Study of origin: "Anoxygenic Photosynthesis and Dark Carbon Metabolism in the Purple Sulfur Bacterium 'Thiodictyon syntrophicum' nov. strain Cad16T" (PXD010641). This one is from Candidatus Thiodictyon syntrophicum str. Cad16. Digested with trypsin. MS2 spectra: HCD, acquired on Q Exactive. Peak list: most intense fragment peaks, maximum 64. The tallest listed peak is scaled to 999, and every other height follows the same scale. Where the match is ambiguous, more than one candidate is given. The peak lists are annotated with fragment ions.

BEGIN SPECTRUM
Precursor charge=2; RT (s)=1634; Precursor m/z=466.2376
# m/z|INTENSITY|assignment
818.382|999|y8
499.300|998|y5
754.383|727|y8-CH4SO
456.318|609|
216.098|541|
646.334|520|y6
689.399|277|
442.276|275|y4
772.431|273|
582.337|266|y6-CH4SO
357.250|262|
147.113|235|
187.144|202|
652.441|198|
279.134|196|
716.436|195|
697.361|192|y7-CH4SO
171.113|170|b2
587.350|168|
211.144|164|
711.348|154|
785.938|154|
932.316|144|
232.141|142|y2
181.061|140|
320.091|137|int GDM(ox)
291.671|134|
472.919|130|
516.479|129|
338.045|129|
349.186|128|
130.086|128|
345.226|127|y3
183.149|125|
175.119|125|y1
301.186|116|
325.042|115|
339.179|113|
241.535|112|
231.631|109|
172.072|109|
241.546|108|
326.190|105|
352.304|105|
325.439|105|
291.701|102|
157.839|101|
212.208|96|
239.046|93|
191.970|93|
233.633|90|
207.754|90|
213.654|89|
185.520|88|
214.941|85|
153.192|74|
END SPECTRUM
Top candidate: IGDM(ox)GPLGR (confidence 99%)
Modified residues: oxidation on M4
Chemical formula: C38H66N12O13S
Precursor error: +1.4 ppm
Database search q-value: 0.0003
Protein match: Cysteine hydrolase (THSYN_20640, A0A2K8UC47)
Location: 95-103